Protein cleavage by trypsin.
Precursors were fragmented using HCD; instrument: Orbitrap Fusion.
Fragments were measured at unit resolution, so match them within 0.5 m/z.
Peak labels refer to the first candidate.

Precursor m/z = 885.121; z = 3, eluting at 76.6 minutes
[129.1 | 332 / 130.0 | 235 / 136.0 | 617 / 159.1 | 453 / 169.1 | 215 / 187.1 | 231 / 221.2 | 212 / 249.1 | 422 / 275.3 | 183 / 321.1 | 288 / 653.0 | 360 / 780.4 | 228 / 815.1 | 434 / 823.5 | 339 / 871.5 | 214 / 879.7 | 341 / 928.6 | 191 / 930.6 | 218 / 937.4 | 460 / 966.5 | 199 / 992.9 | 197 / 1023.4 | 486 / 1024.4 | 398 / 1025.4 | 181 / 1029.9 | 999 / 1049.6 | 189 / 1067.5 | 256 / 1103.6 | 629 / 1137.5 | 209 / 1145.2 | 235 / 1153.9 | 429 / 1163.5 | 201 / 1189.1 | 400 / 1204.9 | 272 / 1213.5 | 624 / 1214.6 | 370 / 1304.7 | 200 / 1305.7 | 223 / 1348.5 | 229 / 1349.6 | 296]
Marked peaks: y2 +QK 275.3 | y6 780.4 | y8 +SV 966.5 | y9 +G 1023.4 | y12 +PAL 1304.7 | y12(2+) 653.0 | y18(2+) 1067.5 | y20(2+) +DQ(+0.98) 1189.1 | b9 1163.5 | b10 +W 1349.6 | y1-H2O 129.1 | a2 249.1 | b16-H2O(2+) or y16-NH3(2+) 928.6 | b7 or b16(2+) 937.4 | imm(Y) 136.0 | imm(W) 159.1 | y9 iso1 1024.4
What it could be:
1) IYDQ(+0.98)M(+15.99)LRPEWPALGSVQYTIQK (0.30)
Measured neutral mass: 2652.341 Da